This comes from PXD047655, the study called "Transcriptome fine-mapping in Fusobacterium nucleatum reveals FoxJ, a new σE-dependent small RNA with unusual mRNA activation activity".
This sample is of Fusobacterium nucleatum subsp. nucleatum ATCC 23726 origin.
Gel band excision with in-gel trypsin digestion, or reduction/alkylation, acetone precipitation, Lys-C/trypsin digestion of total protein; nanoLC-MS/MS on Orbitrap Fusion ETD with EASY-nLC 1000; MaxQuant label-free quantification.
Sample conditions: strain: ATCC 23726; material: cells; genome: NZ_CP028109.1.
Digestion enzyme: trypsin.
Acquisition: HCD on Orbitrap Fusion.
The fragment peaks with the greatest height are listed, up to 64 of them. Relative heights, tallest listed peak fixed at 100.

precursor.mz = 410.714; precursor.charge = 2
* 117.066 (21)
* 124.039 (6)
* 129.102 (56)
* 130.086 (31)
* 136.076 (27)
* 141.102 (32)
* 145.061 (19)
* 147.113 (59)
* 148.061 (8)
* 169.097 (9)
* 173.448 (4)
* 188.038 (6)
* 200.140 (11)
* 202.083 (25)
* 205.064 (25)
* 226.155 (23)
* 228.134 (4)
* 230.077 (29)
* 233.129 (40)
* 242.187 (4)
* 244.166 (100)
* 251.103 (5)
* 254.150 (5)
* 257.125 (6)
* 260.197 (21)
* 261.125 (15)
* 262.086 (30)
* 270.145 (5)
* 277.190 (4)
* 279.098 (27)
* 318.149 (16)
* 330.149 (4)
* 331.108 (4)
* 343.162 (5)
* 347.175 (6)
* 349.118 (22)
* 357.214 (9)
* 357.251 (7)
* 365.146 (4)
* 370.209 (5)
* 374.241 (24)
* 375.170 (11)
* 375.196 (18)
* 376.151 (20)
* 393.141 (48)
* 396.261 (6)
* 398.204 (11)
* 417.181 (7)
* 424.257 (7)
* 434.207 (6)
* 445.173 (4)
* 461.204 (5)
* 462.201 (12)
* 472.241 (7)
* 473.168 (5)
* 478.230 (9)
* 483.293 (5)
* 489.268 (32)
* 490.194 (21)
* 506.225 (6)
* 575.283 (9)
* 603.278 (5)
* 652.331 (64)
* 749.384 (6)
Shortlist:
  APYDNLK [very strong]
Mods: none; Chemical formula: C37H57N9O12; Monoisotopic mass: 819.4127 Da; Intensity explained: 46%; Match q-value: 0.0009; From protein: ABC transporter, substrate-binding protein, family 5 (oppA3, D5RBV3); Residues: 283-289; Organism: Fusobacterium nucleatum; Order not shown by the fragments: none
Peaks accounted for: y1-H2O 129.102; y1-NH3 130.086; immonium Y 136.076; a2 141.102; y1 147.113; b2 169.097; y2-H2O 242.187; y2 260.197; internal-DNL 343.162; y3-NH3 357.214; y3 374.241; y6++ 375.196; internal-PYD 376.151; internal-YDN 393.141; y4-NH3 472.241; y4 489.268; internal-PYDN 490.194; internal-YDNL 506.225; internal-PYDNL 603.278; y5 652.331; y6 749.384
Looks chimeric with: SGGM(ox)LIPK/2 at m/z 409.73, with b2 145.061; b3 202.083; y2 244.166; b4 349.118; y3 357.251; b5 462.201; b6 575.283